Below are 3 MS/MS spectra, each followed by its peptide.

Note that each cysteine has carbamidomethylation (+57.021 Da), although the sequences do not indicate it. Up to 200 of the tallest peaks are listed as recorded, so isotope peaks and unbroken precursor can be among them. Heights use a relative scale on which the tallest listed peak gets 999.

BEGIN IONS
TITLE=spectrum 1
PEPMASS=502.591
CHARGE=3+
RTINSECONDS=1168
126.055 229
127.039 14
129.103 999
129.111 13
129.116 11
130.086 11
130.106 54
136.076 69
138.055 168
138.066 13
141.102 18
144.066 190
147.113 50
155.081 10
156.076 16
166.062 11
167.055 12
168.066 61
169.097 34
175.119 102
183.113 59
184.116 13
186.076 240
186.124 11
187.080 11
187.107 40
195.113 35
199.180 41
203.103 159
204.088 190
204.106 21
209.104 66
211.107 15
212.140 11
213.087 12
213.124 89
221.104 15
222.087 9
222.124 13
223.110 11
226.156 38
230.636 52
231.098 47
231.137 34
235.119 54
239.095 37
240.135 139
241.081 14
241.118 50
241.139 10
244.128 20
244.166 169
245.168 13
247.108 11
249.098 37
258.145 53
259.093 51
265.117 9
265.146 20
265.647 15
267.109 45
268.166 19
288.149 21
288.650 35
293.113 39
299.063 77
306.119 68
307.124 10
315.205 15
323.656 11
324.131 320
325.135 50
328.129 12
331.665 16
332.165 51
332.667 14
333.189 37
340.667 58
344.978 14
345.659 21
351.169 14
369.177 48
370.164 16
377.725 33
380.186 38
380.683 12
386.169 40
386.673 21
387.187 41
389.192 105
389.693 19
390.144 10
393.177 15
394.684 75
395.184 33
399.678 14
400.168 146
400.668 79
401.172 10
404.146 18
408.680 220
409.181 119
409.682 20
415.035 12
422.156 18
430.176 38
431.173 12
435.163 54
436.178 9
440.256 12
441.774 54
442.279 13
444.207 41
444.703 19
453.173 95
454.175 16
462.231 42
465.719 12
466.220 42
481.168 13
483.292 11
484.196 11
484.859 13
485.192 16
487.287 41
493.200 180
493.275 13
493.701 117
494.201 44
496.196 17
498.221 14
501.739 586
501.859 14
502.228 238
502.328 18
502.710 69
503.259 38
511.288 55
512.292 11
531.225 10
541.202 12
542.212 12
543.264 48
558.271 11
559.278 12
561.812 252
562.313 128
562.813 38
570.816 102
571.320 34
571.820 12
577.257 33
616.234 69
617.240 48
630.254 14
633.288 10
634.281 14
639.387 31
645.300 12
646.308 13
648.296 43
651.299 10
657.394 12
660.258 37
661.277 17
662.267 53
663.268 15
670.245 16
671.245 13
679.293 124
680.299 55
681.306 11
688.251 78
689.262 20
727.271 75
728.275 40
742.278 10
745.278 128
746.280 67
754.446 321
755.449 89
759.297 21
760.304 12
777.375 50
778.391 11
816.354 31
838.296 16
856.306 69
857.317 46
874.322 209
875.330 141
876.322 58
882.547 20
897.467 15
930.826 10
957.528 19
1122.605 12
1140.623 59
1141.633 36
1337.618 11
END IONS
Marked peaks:
129.103  y(1)-H2O
754.446  y(8)
186.076  HexNAc-H2O
204.088  HexNAc
144.066  HexNAc fragment
244.166  y(2)
138.055  HexNAc fragment
240.135  internal AAP
570.816  Y0++
755.449  y(8) M+1
168.066  HexNAc-2H2O
1140.623  Y0
511.288  internal PAVTAA
441.774  y(9)++
259.093  b(2)
147.113  y(1)
369.177  b(3)-H2O
231.098  a(2)
387.187  b(3)
487.287  y(5)
226.156  y(2)-H2O
1141.633  Y0 M+1
571.320  Y0++ M+1
377.725  y(8)++
639.387  y(7)-H2O
244.128  internal TAA
882.547  y(9)
268.166  internal PAV
370.164  b(3)-NH3
897.467  b(9)
315.205  y(3)
245.168  y(2) M+1
442.279  y(9)++ M+1
571.820  Y0++ M+2
512.292  internal PAVTAA M+1
187.080  HexNAc-H2O M+1
241.139  internal AAP M+1
ID: EEKPAVT(O-HexNAc1Hex1)AAPK
Confidence: 90%
Mods: O-linked sugar of composition HexNAc1Hex1 on T7
Elemental formula: C64H108N14O27
Protein match: Alpha-crystallin B chain (CRYAB, P02511)
Measured neutral mass: 1504.751 Da

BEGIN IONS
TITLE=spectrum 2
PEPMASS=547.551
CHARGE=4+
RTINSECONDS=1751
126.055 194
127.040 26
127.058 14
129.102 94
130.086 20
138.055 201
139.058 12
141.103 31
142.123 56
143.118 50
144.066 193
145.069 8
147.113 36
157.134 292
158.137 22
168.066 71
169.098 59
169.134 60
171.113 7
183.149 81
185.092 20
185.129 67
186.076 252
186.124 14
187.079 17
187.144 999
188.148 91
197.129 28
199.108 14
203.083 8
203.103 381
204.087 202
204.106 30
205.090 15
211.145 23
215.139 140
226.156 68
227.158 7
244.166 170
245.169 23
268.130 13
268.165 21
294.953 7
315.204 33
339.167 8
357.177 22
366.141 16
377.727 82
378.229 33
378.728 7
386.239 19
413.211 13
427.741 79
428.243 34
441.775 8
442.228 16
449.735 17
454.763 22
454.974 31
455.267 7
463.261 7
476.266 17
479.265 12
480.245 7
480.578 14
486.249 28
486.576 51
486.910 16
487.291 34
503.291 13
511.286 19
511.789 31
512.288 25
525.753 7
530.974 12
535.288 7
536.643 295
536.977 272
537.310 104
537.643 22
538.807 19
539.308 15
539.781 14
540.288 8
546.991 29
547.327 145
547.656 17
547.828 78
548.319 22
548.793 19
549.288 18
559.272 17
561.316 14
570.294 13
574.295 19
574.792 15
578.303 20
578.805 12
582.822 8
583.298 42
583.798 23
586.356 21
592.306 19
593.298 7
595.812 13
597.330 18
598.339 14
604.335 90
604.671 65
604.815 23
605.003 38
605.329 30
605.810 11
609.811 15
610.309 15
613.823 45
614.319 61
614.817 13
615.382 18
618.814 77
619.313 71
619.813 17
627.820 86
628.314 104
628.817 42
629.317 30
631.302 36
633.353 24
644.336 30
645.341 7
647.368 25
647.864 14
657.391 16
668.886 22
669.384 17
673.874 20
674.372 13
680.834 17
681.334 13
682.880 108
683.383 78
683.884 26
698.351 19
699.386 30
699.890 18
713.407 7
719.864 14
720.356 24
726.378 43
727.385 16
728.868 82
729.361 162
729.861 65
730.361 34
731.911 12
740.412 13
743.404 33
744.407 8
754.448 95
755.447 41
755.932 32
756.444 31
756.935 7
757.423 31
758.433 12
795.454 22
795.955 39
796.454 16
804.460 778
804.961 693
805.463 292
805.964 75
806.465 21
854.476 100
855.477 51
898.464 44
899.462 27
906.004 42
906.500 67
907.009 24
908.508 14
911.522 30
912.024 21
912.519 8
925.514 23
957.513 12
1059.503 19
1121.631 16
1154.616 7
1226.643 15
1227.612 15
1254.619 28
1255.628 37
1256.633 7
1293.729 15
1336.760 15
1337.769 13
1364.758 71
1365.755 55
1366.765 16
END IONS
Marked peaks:
187.144  a(2)
804.460  y(15)++
804.961  y(15)++ M+1
536.643  y(15)+++
805.463  y(15)++ M+2
536.977  y(15)+++ M+1
186.076  HexNAc-H2O
204.087  HexNAc
138.055  HexNAc fragment
144.066  HexNAc fragment
244.166  y(2)
215.139  b(2)
537.310  y(15)+++ M+2
754.448  y(8)
129.102  y(1)-H2O
188.148  a(2) M+1
377.727  y(8)++
183.149  internal IP-CO
805.964  y(15)++ M+3
168.066  HexNAc-2H2O
226.156  y(2)-H2O
169.098  internal PA
143.118  internal AV-CO
726.378  internal PITREE
755.447  y(8) M+1
795.955  y(15)-NH3++
147.113  y(1)
487.291  y(5)
315.204  y(3)
378.229  y(8)++ M+1
755.932  y(14)++
141.103  internal PA-CO
756.444  y(8) M+2
699.386  y(13)++
911.522  Y0++
197.129  b(2)-H2O
211.145  internal IP
245.169  y(2) M+1
537.643  y(15)+++ M+3
795.454  y(15)-H2O++
912.024  Y0++ M+1
586.356  y(6)
268.165  internal PAV
130.086  y(1)-NH3
511.286  internal PAVTAA
386.239  y(4)
699.890  y(13)++ M+1
187.079  HexNAc-H2O M+1
727.385  internal PITREE M+1
366.141  HexHexNAc
657.391  y(7)
796.454  y(15)-NH3++ M+1
205.090  HexNAc M+1
139.058  HexNAc fragment M+1
145.069  HexNAc fragment M+1
912.519  Y0++ M+2
171.113  internal AV
378.728  y(8)++ M+2
227.158  y(2)-H2O M+1
ID: TIPITREEKPAVTAAPK with O-linked sugar of composition HexNAc1Hex1 (+365.132 Da) (unlocalised)
Confidence: 90%
Measured neutral mass: 2186.175 Da

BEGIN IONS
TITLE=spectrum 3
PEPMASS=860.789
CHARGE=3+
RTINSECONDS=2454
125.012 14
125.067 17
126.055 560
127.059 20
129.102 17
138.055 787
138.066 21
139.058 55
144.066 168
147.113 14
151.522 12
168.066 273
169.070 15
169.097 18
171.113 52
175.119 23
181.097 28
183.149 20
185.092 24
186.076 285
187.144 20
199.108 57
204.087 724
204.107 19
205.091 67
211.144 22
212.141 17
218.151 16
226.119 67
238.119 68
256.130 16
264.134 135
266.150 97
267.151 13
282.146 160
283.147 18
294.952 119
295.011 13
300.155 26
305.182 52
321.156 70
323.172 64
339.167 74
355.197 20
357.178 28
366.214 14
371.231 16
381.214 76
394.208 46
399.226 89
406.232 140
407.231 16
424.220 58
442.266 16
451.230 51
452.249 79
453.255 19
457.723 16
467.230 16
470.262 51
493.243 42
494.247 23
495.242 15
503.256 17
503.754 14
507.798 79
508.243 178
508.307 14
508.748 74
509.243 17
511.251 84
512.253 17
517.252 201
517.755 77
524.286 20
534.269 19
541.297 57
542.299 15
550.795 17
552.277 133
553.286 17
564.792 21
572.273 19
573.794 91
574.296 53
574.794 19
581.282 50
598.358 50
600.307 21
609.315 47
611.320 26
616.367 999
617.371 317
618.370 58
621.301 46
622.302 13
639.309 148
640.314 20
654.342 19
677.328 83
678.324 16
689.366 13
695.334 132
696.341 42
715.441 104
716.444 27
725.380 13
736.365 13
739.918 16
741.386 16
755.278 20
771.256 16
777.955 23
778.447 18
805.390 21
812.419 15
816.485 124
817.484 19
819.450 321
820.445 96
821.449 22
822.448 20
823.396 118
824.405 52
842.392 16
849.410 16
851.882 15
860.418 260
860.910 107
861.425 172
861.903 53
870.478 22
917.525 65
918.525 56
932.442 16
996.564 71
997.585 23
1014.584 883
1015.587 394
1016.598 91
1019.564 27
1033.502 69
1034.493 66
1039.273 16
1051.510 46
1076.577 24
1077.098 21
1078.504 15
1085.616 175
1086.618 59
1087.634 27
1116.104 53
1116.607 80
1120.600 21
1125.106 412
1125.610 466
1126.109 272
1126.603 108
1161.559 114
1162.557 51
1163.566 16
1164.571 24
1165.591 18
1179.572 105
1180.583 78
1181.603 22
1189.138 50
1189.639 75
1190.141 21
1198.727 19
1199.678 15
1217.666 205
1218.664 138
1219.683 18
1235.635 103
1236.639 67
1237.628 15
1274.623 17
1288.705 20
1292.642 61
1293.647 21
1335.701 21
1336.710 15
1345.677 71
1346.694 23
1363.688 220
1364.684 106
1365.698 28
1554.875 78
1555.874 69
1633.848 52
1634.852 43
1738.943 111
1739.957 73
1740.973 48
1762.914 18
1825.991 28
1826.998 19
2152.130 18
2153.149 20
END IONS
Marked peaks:
616.367  y(6)
1014.584  y(10)
138.055  HexNAc fragment
204.087  HexNAc
1125.610  y(24)++ M+1
1125.106  y(24)++
1015.587  y(10) M+1
617.371  y(6) M+1
186.076  HexNAc-H2O
168.066  HexNAc-2H2O
1126.109  y(24)++ M+2
1363.688  b(16)
1085.616  y(11)
144.066  HexNAc fragment
282.146  internal PSP
639.309  b(8)
406.232  y(4)
264.134  internal PSP-H2O
552.277  b(7)
816.485  y(8)
823.396  b(10)
1161.559  b(14)-H2O
1738.943  y(18)
1126.603  y(24)++ M+3
1364.684  b(16) M+1
1179.572  b(14)
715.441  y(7)
266.150  internal APP
1016.598  y(10) M+2
399.226  internal PTTV
511.251  internal PPAGTS
1116.607  y(24)-NH3++
507.798  y(10)++
1554.875  y(16)
1180.583  b(14) M+1
1189.639  Y0++ M+1
339.167  internal PSPG
1739.957  y(18) M+1
1345.677  b(16)-H2O
996.564  y(10)-H2O
1555.874  y(16) M+1
238.119  internal PGT-H2O
226.119  b(3)
205.091  HexNAc M+1
917.525  y(9)
323.172  b(4)
1292.642  b(15)
1086.618  y(11) M+1
618.370  y(6) M+2
424.220  internal PPAGT
199.108  internal PT
541.297  internal PGTTLA
918.525  y(9) M+1
139.058  HexNAc fragment M+1
1116.104  y(24)-H2O++
305.182  y(3)
824.405  b(10) M+1
171.113  internal PT-CO
470.262  internal PGTTL
1162.557  b(14)-H2O M+1
451.230  b(6)
598.358  y(6)-H2O
1189.138  Y0++
1740.973  y(18) M+2
621.301  b(8)-H2O
394.208  b(5)
1365.698  b(16) M+2
181.097  internal PT-H2O
1825.991  y(19)
357.178  internal PGTT
716.444  y(7) M+1
300.155  internal PTT
611.320  a(8)
1076.577  y(23)++
185.092  internal SP
211.144  internal PI
805.390  b(10)-H2O
1190.141  Y0++ M+2
1293.647  b(15) M+1
524.286  a(7)
183.149  internal PI-CO
640.314  b(8) M+1
817.484  y(8) M+1
534.269  b(7)-H2O
1826.998  y(19) M+1
169.097  internal AP
283.147  internal PSP M+1
512.253  internal PPAGTS M+1
553.286  b(7) M+1
129.102  y(1)-H2O
407.231  y(4) M+1
1163.566  b(14)-H2O M+2
256.130  internal PGT
169.070  HexNAc-2H2O M+1
542.299  internal PGTTLA M+1
366.214  a(5)
622.302  b(8)-H2O M+1
267.151  internal APP M+1
ID: GAPPAGTSPSPGTTLAPTTVPITSAK, carrying O-linked sugar of composition HexNAc1 (+203.079 Da) at an undetermined site
Confidence: 90%
Measured neutral mass: 2579.345 Da

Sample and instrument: The sample under study is from Homo sapiens. The study quantifies dehydroalanine and dehydrobutyrine modifications on human lens proteins as a function of donor age and age-related nuclear cataract. Lenses from donors of different age groups, with or without cataract, were dissected into regions and fractionated by solubility before label-free proteomics. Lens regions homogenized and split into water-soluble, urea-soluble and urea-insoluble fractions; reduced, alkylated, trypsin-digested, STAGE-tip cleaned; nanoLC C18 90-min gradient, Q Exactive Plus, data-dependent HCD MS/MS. The peptides come from proteins digested with trypsin. Fragmentation was carried out by HCD.